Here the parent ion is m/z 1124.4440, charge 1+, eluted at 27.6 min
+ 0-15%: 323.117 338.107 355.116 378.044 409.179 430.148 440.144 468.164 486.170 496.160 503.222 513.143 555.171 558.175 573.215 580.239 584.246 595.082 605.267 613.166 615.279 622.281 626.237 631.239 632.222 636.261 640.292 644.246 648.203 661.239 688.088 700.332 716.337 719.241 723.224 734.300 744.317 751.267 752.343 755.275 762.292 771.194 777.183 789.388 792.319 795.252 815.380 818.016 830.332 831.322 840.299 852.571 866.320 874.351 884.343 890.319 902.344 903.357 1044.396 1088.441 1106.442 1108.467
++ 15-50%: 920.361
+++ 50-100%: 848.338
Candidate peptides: {"FEPDDGTSAW": 0.99}
PTMs: none | Precursor mass error: -8.1 ppm | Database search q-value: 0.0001 | Protein: Ubiquitin-associated protein 2-like (UBAP2L, Q14157) | Residues: 228-237 | Protein's organism: Homo sapiens | Observed mass: 1123.437 Da | Order taken from the database: F1-E2, P3-D4, D5-G6, S8-A9
Peak identities: 503.222 y5-18; 573.215 PDDGTS internal; 636.261 y6; 661.239 b6; 734.300 a7; 762.292 b7; 830.332 y8-18; 848.338 y8; 902.344 b9-18; 920.361 b9; 1106.442 precursor-18

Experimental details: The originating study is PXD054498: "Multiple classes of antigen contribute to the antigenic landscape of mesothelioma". Organism(s): Homo sapiens. The peptides were measured without protease digestion. MS instrument: Bruker Daltonics timsTOF series.